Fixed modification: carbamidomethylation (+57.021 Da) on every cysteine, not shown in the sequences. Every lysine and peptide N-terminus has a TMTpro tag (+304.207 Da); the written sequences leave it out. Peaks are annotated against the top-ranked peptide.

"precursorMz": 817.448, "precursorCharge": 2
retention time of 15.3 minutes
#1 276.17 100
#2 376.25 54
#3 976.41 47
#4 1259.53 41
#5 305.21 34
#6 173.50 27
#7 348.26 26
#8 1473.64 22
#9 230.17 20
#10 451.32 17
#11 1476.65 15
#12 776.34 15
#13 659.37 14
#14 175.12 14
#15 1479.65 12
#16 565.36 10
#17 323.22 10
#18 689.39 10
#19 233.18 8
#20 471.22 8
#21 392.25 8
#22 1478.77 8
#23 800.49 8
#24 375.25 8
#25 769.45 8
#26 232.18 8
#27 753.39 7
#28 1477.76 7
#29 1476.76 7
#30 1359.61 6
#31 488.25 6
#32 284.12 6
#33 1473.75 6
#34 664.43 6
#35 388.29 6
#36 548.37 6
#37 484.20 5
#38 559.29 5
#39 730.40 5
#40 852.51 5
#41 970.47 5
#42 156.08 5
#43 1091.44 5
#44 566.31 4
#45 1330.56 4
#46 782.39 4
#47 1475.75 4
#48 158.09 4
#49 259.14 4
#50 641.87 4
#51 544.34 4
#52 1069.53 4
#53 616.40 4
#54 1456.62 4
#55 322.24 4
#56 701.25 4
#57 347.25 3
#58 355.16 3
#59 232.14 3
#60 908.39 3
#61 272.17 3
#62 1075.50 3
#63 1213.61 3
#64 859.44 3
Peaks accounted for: 305.21 -> cleaved tag, 451.32 -> y1, 565.36 -> y2, 392.25 -> b1, 664.43 -> y3, 852.51 -> y5, 970.47 -> b7, 566.31 -> b3, 782.39 -> b5, 1069.53 -> b8
Candidates:
1) SSSSESTVNK [highly likely]
Mods: only the fixed ones
Theoretical neutral mass: 1632.8816 Da
Intensity explained: 13%
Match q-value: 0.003
Protein match: Sortilin-related VPS10 domain containing receptor 2 (Sorcs2, D3ZW09)
Protein positions: 720-729
Protein's organism: Rattus norvegicus
Measured neutral mass: 1632.881 Da
Residues the ladder does not order: S4-E5, S6-T7

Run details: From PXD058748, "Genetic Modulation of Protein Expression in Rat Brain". The analysed material came from Rattus norvegicus. Conditions of this sample: material: whole brain. The digesting enzyme was trypsin. Data were collected with HCD fragmentation on Orbitrap Fusion.